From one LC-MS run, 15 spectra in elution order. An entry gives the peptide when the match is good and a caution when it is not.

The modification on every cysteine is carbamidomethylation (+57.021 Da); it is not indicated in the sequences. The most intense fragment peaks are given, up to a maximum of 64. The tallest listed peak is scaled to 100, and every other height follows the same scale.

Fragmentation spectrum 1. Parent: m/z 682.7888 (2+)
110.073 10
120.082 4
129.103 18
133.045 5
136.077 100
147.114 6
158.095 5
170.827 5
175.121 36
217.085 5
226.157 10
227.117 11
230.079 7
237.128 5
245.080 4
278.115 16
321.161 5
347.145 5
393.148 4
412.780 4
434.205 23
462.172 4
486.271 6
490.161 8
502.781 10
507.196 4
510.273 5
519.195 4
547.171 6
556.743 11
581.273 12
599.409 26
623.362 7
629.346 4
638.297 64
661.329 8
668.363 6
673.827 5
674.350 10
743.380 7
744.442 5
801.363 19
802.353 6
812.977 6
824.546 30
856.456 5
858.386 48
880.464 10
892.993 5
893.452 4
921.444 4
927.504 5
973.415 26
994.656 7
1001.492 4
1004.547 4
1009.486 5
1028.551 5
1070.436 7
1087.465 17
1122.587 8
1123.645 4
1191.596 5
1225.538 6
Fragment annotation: 175.121 (y1) | 434.205 (y4) | 581.273 (y5) | 638.297 (y6) | 801.363 (y7) | 858.386 (y8) | 973.415 (y9) | 1087.465 (y10) | 278.115 (b3) | 158.095 (y1-NH3) | 1070.436 (y10-NH3) | 490.161 (b5-NH3) | 230.079 (ND internal) | 393.148 (YND internal) | 120.082 (imm(F)) | 136.077 (imm(Y))
Rank 1: GGYNDGYGFGSDR - 99%

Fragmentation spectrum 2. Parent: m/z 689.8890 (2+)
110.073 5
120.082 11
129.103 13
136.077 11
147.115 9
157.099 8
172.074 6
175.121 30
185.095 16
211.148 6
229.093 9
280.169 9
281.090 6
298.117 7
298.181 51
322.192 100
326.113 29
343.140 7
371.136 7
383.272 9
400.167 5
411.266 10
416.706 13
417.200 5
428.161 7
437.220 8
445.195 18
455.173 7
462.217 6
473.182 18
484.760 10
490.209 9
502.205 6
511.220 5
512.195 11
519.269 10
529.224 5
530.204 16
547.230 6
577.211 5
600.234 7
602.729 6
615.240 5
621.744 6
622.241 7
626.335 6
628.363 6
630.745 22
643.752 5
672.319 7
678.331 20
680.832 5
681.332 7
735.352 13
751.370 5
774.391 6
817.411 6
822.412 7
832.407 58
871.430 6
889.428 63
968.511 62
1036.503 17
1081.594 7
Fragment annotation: 147.115 (y1) | 968.511 (y9) | 484.760 (y9²⁺) | 1081.594 (y10) | 185.095 (b2) | 298.181 (b3) | 411.266 (b4) | 129.103 (y1-H2O) | 280.169 (b3-H2O) | 157.099 (a2) | 383.272 (a4) | 110.073 (imm(H))
Rank 1: SPLLPANHVTMAK - 75%

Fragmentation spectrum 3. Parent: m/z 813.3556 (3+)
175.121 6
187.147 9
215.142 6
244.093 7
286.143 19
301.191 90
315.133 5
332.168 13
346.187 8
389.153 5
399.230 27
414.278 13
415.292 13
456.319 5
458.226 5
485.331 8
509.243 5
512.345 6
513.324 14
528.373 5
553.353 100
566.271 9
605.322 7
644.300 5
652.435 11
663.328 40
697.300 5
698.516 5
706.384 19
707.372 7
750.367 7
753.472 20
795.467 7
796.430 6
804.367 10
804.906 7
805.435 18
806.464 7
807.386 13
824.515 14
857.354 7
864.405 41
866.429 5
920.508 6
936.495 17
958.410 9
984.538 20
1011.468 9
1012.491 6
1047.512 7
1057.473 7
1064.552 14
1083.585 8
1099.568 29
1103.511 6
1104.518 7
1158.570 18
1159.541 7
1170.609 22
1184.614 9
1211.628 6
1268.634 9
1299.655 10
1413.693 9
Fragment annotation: 175.121 (y1) | 346.187 (y4) | 509.243 (y5) | 566.271 (y6) | 663.328 (y7) | 332.168 (y7²⁺) | 750.367 (y8) | 807.386 (y9) | 864.405 (y10) | 1011.468 (y11)
Rank 1: FGDGYNGYGGGPGGGNFGGSPGYGGGR - 90%

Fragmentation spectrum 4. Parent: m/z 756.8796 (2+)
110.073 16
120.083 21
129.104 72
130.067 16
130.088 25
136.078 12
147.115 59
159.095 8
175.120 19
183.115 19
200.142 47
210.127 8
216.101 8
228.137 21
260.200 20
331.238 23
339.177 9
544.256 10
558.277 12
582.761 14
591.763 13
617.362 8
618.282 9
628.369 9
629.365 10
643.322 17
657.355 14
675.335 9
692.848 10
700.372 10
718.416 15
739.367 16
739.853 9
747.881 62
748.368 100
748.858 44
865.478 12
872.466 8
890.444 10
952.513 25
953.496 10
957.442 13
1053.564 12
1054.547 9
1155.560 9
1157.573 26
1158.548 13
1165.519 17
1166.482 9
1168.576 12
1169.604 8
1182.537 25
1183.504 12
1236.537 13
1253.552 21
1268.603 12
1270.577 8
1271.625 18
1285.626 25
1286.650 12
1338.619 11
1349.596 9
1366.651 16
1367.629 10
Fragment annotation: 147.115 (y1) | 260.200 (y2) | 331.238 (y3) | 957.442 (y8) | 1157.573 (y10) | 1285.626 (y11) | 692.848 (y12²⁺) | 228.137 (b2) | 1253.552 (b11) | 1366.651 (b12) | 129.104 (y1-H2O) | 130.088 (y1-NH3) | 1268.603 (y11-NH3) | 210.127 (b2-H2O) | 1236.537 (b11-NH3) | 200.142 (a2) | 747.881 (precursor-H2O²⁺) | 748.368 (precursor-NH3²⁺)
Rank 1: QVQSLTCEVDALK, carrying a sodium ion in place of a proton (+21.982 Da) at an undetermined site - 90%

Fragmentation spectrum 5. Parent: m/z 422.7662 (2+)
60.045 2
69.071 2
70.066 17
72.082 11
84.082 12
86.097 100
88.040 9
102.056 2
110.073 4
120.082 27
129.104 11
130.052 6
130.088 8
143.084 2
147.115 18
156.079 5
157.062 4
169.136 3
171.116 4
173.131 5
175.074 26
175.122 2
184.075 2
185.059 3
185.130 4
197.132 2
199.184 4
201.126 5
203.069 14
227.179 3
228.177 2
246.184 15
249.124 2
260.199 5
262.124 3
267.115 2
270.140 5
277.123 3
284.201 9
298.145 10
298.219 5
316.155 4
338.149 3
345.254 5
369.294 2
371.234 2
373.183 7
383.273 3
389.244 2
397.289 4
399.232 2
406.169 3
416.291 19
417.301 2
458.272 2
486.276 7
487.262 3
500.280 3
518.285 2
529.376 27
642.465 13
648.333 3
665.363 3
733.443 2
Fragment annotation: 147.115 (y1) | 246.184 (y2) | 345.254 (y3) | 416.291 (y4) | 529.376 (y5) | 642.465 (y6) | 203.069 (b2) | 316.155 (b3) | 500.280 (b5) | 129.104 (y1-H2O) | 130.088 (y1-NH3) | 185.059 (b2-H2O) | 298.145 (b3-H2O) | 88.040 (a1) | 175.074 (a2) | 171.116 (AV internal) | 173.131 (SL-CO internal) | 185.130 (LA internal) | 199.184 (LL-CO internal) | 201.126 (SL internal) | 227.179 (LL internal) | 284.201 (LAV internal) | 298.219 (LLA internal) | 383.273 (LAVV internal) | 397.289 (LLAV internal) | 60.045 (imm(S)) | 72.082 (imm(V)) | 84.082 (imm(K-NH3)) | 86.097 (imm(L/I))
Rank 1: DSLLAVVK - 99%

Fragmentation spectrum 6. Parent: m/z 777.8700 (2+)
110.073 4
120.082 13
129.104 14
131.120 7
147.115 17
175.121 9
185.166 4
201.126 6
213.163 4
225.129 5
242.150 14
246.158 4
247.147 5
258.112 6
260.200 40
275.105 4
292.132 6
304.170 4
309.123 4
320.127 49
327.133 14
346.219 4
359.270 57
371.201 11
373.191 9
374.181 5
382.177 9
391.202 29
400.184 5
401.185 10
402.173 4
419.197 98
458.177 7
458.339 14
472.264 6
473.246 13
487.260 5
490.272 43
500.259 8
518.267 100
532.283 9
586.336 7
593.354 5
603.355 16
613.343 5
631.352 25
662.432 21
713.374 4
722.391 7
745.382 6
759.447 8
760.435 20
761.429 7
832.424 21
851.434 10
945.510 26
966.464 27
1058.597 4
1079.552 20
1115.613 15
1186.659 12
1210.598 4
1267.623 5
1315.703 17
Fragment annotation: 175.121 (y1) | 246.158 (y2) | 593.354 (y5) | 722.391 (y6) | 851.434 (y7) | 966.464 (y8) | 1079.552 (y9) | 1210.598 (y10) | 1267.623 (y11) | 327.133 (b4-H2O) | 458.177 (b5-H2O) | 120.082 (imm(F))
Rank 1: EGTGMIDEEFTVAR - 90%

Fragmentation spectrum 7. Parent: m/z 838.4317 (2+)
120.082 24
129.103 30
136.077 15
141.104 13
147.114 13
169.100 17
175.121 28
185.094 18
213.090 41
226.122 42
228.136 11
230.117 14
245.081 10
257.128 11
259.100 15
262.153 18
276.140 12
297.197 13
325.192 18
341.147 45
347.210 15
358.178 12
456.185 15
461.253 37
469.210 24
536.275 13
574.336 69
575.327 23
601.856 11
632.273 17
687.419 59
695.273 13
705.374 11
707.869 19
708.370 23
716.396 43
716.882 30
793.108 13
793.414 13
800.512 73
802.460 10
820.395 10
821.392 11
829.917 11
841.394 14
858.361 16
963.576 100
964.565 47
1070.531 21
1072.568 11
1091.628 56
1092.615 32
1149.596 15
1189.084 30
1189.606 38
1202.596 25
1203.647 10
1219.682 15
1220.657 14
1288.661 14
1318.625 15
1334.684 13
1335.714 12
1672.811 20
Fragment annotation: 175.121 (y1) | 347.210 (y3) | 461.253 (y4) | 574.336 (y5) | 687.419 (y6) | 800.512 (y7) | 963.576 (y8) | 1091.628 (y9) | 1219.682 (y10) | 716.396 (y12²⁺) | 245.081 (b2) | 707.869 (y12-NH3²⁺) | 695.273 (b6-H2O) | 829.917 (precursor-NH3²⁺) | 341.147 (PDQ internal) | 469.210 (PDQQ internal) | 632.273 (PDQQY internal) | 136.077 (imm(Y)) | 708.370 (y12-NH3²⁺ isotope)
Rank 1: EDPDQQYLILNTAR - 99%

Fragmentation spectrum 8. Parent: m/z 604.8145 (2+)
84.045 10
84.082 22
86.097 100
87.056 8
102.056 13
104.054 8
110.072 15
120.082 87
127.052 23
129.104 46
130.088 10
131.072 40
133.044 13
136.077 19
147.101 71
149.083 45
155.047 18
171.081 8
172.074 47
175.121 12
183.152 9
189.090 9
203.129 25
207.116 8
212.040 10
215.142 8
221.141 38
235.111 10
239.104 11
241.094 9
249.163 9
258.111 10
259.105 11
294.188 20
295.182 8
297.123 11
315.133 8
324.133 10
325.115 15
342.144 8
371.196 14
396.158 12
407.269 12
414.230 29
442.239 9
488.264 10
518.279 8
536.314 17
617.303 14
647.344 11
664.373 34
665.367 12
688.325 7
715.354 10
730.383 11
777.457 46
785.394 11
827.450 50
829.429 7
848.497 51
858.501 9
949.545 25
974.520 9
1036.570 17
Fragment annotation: 175.121 (y1) | 488.264 (y4) | 617.303 (y5) | 827.450 (y7) | 414.230 (y7²⁺) | 974.520 (y8) | 235.111 (b2) | 207.116 (a2) | 84.045 (imm(E-H2O)) | 86.097 (imm(L/I)) | 87.056 (imm(N)) | 102.056 (imm(E)) | 120.082 (imm(F))
Rank 1: FSFPLENQAR - 90%

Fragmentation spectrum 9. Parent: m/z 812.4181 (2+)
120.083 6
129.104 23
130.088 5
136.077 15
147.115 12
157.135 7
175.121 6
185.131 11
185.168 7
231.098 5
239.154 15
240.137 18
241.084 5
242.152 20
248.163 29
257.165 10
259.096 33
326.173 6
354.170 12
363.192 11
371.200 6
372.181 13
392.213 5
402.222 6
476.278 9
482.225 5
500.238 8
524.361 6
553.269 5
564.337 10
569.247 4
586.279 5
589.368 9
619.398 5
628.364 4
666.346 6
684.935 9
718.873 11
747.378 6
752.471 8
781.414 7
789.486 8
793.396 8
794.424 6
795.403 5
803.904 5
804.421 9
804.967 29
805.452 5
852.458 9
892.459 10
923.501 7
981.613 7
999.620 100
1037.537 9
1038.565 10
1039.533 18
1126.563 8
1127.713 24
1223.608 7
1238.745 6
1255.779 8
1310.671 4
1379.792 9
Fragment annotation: 147.115 (y1) | 392.213 (y4) | 781.414 (y7) | 852.458 (y8) | 923.501 (y9) | 1037.537 (y10) | 1223.608 (y11) | 1310.671 (y12) | 185.131 (b2) | 129.104 (y1-H2O) | 130.088 (y1-NH3) | 157.135 (a2) | 803.904 (precursor-NH3²⁺) | 120.083 (imm(F))
Rank 1: LAESWNAAFLESSAK - 90%

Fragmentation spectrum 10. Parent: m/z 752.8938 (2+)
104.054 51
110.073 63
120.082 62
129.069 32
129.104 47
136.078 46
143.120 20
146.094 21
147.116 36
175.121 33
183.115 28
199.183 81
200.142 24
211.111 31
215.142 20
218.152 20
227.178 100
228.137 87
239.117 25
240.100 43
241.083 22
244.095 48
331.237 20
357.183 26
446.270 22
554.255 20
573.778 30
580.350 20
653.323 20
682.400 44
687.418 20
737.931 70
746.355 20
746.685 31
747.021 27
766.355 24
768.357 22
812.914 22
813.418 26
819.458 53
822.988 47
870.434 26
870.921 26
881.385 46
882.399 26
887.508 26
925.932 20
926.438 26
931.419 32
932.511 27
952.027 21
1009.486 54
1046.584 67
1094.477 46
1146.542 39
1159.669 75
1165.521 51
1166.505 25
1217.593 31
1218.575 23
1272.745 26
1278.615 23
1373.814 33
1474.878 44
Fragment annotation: 147.116 (y1) | 554.255 (y4) | 653.323 (y5) | 768.357 (y6) | 931.419 (y7) | 1094.477 (y8) | 1165.521 (y9) | 1278.615 (y10) | 227.178 (b2) | 129.104 (y1-H2O) | 199.183 (a2) | 136.078 (imm(Y))
Rank 1: LLIAYYDVDYEK - 95%

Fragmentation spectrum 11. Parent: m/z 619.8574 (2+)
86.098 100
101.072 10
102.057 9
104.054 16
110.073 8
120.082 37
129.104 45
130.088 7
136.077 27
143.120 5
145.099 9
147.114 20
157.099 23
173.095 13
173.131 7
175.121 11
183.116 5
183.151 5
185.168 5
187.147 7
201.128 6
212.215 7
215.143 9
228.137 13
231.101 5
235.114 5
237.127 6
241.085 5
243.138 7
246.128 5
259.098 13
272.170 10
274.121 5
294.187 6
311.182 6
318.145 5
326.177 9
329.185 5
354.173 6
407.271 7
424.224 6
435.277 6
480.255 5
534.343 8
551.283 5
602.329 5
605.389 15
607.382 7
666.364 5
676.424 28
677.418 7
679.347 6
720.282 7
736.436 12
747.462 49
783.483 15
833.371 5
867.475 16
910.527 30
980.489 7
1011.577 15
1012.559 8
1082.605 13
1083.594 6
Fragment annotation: 175.121 (y1) | 435.277 (y3) | 534.343 (y4) | 605.389 (y5) | 676.424 (y6) | 747.462 (y7) | 910.527 (y8) | 1011.577 (y9) | 1082.605 (y10) | 157.099 (b2) | 228.137 (b3) | 329.185 (b4) | 129.104 (a2) | 145.099 (AT-CO internal) | 173.095 (AT internal) | 86.098 (imm(L/I)) | 120.082 (imm(F)) | 136.077 (imm(Y))
Rank 1: GVATYAAAVLFR - 99%

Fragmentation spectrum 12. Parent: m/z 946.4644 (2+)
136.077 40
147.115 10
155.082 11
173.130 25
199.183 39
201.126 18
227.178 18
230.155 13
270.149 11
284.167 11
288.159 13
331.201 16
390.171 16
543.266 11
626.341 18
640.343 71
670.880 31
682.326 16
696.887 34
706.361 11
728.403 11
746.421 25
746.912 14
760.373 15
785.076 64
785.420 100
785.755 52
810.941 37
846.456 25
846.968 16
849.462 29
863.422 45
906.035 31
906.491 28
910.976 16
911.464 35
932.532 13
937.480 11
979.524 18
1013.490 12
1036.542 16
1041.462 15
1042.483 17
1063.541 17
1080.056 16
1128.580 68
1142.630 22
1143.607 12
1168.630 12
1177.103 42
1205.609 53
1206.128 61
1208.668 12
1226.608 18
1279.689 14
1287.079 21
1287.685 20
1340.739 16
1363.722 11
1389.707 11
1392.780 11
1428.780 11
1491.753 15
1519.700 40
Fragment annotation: 147.115 (y1) | 331.201 (y3) | 863.422 (y7) | 1063.541 (y9) | 1226.608 (y10) | 136.077 (imm(Y))
Rank 1: LPYEYYSLPFCQPSK - 65%

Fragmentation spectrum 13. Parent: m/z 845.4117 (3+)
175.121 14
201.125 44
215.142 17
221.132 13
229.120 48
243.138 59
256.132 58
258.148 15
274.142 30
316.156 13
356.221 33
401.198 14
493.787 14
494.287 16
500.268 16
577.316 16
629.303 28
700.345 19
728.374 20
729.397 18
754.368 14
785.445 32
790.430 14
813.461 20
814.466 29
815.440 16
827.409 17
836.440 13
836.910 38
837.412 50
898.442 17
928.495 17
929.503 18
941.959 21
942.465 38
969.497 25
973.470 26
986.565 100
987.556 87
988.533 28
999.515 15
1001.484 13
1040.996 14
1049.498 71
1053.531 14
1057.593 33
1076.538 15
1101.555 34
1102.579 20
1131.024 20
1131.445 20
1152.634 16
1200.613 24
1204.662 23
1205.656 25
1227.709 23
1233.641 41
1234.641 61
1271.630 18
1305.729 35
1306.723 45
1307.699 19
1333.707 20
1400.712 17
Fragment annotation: 175.121 (y1) | 629.303 (y5) | 728.374 (y6) | 973.470 (y8) | 1271.630 (y11) | 1049.498 (y18²⁺) | 1131.024 (y19²⁺) | 274.142 (b3) | 941.959 (y16-NH3²⁺) | 1040.996 (y18-NH3²⁺) | 256.132 (b3-H2O) | 942.465 (y16-NH3²⁺ isotope)
Rank 1: SSVYPTQEELEAVQNMVSHTER - 90%

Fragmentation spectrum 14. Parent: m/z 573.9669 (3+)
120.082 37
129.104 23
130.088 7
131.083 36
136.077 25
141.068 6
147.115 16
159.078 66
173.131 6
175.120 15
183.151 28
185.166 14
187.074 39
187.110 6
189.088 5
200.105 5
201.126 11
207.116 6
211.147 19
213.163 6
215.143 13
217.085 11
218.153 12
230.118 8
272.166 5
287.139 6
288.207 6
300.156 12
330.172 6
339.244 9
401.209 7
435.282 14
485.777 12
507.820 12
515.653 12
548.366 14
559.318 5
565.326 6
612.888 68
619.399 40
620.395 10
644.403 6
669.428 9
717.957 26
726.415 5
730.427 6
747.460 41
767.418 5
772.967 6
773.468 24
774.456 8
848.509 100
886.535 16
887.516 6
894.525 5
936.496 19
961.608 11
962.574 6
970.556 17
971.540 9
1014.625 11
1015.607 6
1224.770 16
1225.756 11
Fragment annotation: 147.115 (y1) | 726.415 (y6) | 485.777 (y8²⁺) | 187.074 (b2) | 129.104 (y1-H2O) | 130.088 (y1-NH3) | 159.078 (a2) | 120.082 (imm(F))
Rank 1: DASELSFPFHESILK - 30%

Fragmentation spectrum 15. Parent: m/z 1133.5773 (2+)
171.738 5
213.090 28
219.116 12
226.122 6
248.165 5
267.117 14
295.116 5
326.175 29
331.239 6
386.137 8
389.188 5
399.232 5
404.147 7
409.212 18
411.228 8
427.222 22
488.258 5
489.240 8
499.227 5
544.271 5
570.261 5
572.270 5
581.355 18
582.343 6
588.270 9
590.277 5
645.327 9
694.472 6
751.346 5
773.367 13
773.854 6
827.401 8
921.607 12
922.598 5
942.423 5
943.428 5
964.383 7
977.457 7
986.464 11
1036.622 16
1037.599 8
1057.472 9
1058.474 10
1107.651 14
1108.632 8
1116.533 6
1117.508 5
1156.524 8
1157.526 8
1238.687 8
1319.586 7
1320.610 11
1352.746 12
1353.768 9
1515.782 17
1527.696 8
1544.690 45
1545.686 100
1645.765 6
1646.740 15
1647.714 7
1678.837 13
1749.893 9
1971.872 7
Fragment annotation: 331.239 (y3) | 694.472 (y6) | 921.607 (y9) | 1036.622 (y10) | 1107.651 (y11) | 1238.687 (y12) | 1352.746 (y13) | 1515.782 (y14) | 1678.837 (y15) | 1749.893 (y16) | 404.147 (b4) | 588.270 (b6) | 751.346 (b7) | 386.137 (b4-H2O) | 499.227 (b5-H2O) | 570.261 (b6-H2O)
Rank 1: DSNSLAYYNMAN(+0.98)GAVIHLALK - 99%

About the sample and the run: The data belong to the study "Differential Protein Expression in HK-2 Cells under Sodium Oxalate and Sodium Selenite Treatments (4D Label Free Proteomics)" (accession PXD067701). The sample derives from Homo sapiens. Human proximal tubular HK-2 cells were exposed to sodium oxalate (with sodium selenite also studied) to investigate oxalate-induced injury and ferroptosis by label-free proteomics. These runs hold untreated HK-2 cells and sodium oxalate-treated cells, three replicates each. Experimental condition: strain: HK-2; material: cells. Digest: trypsin. The spectra come from Q Exactive, and fragmentation was by HCD.